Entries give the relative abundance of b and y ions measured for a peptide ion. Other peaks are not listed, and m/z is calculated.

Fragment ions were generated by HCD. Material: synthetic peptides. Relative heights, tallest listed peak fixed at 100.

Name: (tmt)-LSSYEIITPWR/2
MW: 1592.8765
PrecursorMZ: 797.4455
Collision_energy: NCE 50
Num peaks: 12
175.1190 100 y1
343.2543 62 b1
361.1983 8 y2
430.2863 40 b2
458.2510 26 y3
517.3184 62 b3
559.2987 5 y4
672.3828 3 y5
680.3817 40 b4
785.4669 3 y6
809.4243 78 b5
922.5083 7 b6

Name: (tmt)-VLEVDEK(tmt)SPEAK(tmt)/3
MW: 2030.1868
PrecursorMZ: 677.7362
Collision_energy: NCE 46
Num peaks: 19
329.2386 100 b1
337.2077 1 y4++
376.2757 37 y1
442.3227 47 b2
447.3128 48 y2
559.3527 4 y6++
571.3653 76 b3
576.3555 9 y3
623.8740 5 y7++
636.3842 4 b7++
670.4337 15 b4
673.4082 62 y4
730.9217 2 y9++
760.4402 29 y5
785.4606 48 b5
792.9479 1 b10++
851.9850 1 y11++
914.5032 18 b6
1246.7407 1 y7

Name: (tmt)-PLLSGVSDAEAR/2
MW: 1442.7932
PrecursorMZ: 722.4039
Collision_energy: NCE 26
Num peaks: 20
175.1190 26 y1
246.1561 95 y2
440.3070 31 b2
446.2358 100 y4
553.3911 43 b3
561.2627 4 y5
640.4232 18 b4
648.2947 7 y6
697.4446 9 b5
747.3632 3 y7
796.5130 20 b6
804.3846 20 y8
883.5450 6 b7
891.4166 50 y9
998.5720 88 b8
1004.5007 27 y10
1069.6091 10 b9
1117.5848 9 y11
1198.6517 78 b10
1269.6888 19 b11

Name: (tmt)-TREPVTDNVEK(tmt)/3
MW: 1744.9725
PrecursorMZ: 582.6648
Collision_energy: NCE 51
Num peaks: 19
244.1631 65 b2++
308.6844 26 b3++
331.2179 33 b1
357.2108 30 b4++
376.2757 100 y1
406.7450 9 b5++
457.2689 9 b6++
487.3190 40 b2
505.3183 86 y2
514.7823 72 b7++
571.8038 16 b8++
604.3867 16 y3
616.3616 16 b3
713.4144 7 b4
718.4297 12 y4
913.5305 5 b6
934.5043 5 y6
1028.5574 30 b7
1142.6003 9 b8

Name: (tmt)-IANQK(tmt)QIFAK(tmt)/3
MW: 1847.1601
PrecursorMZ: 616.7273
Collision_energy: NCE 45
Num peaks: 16
343.2543 75 b1
376.2757 100 y1
414.2914 49 b2
447.3128 58 y2
507.3290 30 b5++
528.3343 43 b3
571.3583 44 b6++
594.3813 79 y3
627.9003 15 b7++
656.3929 31 b4
660.9238 5 y7++
701.4346 12 b8++
707.4653 38 y4
753.4639 9 y9++
835.5239 26 y5
1141.7094 5 b6

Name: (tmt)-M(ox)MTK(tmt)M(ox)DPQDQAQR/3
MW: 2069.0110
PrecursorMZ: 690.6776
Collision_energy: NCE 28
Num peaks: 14
175.1190 11 y1
303.1775 1 y2
374.2146 2 y3
483.7795 2 b4++
502.2732 29 y4
557.2972 2 b5++
614.8107 15 b6++
617.3002 2 y5
727.3663 1 b8++
731.3695 3 y10++
745.3588 1 y6
842.4115 100 y7
848.9091 1 b10++
957.4385 4 y8

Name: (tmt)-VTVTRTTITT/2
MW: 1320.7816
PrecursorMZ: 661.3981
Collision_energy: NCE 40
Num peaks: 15
120.0655 15 y1
221.1132 34 y2
329.2386 95 b1
393.7554 35 b5++
430.2863 92 b2
444.2792 10 b6++
494.8031 30 b7++
529.3547 100 b3
551.3451 18 b8++
601.8690 16 b9++
630.4024 98 b4
692.3937 8 y6
793.4414 8 y7
892.5098 28 y8
993.5575 53 y9

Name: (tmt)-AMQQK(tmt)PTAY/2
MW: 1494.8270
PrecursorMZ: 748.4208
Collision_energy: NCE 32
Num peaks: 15
182.0812 3 y1
301.2073 31 b1
432.2478 28 b2
451.2187 18 y4
523.3151 100 b5++
560.3064 29 b3
571.8414 8 b6++
622.3653 55 b7++
657.8839 62 b8++
688.3650 37 b4
808.4766 31 y5
936.5352 19 y6
1045.6228 23 b5
1064.5938 16 y7
1195.6343 29 y8

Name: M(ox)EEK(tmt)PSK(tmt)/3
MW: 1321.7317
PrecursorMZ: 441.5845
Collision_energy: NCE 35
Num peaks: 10
277.0853 11 b2
280.6839 14 y3++
376.2757 26 y1
382.1965 2 b4++
406.1279 7 b3
459.3128 45 y4++
463.3078 33 y2
523.8342 27 y5++
560.3605 100 y3
588.3555 14 y6++

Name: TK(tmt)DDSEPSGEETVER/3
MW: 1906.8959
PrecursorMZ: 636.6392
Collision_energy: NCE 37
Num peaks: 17
175.1190 23 y1
287.6735 3 b3++
304.1616 7 y2
388.7030 5 b5++
403.2299 6 y3
459.3128 24 b2
502.2382 34 y9++
504.2776 18 y4
574.3398 17 b3
633.3203 16 y5
689.3668 39 b4
762.3629 9 y6
776.3987 19 b5
819.3843 44 y7
905.4413 48 b6
906.4163 78 y8
1003.4691 100 y9